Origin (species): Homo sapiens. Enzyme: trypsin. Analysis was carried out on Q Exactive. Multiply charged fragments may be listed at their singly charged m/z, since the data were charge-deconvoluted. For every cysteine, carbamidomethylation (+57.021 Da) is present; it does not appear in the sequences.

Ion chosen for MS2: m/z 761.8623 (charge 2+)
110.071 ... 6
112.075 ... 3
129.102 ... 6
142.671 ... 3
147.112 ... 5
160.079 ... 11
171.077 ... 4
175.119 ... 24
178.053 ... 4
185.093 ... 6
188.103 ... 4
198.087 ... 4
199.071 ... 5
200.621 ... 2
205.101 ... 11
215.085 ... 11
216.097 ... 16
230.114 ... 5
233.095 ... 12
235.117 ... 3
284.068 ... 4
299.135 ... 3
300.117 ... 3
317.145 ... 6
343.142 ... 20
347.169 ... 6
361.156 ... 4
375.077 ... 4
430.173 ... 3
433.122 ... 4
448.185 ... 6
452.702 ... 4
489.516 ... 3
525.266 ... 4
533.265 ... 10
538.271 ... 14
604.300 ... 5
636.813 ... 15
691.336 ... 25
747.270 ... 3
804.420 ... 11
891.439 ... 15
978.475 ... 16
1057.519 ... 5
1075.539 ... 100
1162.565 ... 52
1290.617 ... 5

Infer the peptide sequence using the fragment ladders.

The precursor, m/z 761.8623 with charge state 2+, has neutral mass 1521.710 Da.

y ions in order from the C-terminus, measured from water plus a proton (19.018):
y1 175.119: +156.101 = R
y3 347.169: +172.050 = a gap, perhaps D + G
y(n) 533.265: +186.096 = a gap, perhaps W, or S + V
y(n) 604.300: +71.035 = A
y(n) 691.336: +87.036 = S
y(n) 804.420: +113.084 = L/I
y(n) 891.439: +87.019 = S
y(n) 978.475: +87.036 = S
y(n) 1075.539: +97.064 = P
y(n) 1162.565: +87.026 = S
y(n) 1290.617: +128.052 = Q
Last y -> MH+ (whole peptide): 232.10 = a gap, perhaps M + T

Start at 1.007 (a proton) and follow the b series from the N-terminus:
b2 233.095: +232.088 = a gap, perhaps M + T
b3 361.156: +128.061 = Q
b4 448.185: +87.029 = S

Together the steps give [gap 232.088]QSPSSLSA[gap 186.096][gap 172.050]R, with each open stretch written as its mass. Leu and Ile weigh the same, so both are written L.

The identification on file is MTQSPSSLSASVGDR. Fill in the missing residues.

MT accounts for the 232.088 gap (calc. 232.088).
SV accounts for the 186.096 gap (calc. 186.100).
GD accounts for the 172.050 gap (calc. 172.048).
The peptide's calculated mass is 1521.709 Da.

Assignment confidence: 99%
Fragment matches: 175.119 -> y1, 347.169 -> y3, 533.265 -> y5, 604.300 -> y6, 691.336 -> y7, 804.420 -> y8, 891.439 -> y9, 978.475 -> y10, 1075.539 -> y11, 538.271 -> y11++, 1162.565 -> y12, 1290.617 -> y13, 233.095 -> b2, 361.156 -> b3, 448.185 -> b4, 1057.519 -> y11-H2O, 636.813 -> y13-H2O++, 215.085 -> b2-H2O, 343.142 -> b3-H2O, 430.173 -> b4-H2O, 205.101 -> a2, 185.093 -> internal SP, 188.103 -> internal QS-CO, 198.087 -> internal QS-H2O, 216.097 -> internal QS, 230.114 -> internal TQ, 299.135 -> internal TQS-H2O, 317.145 -> internal TQS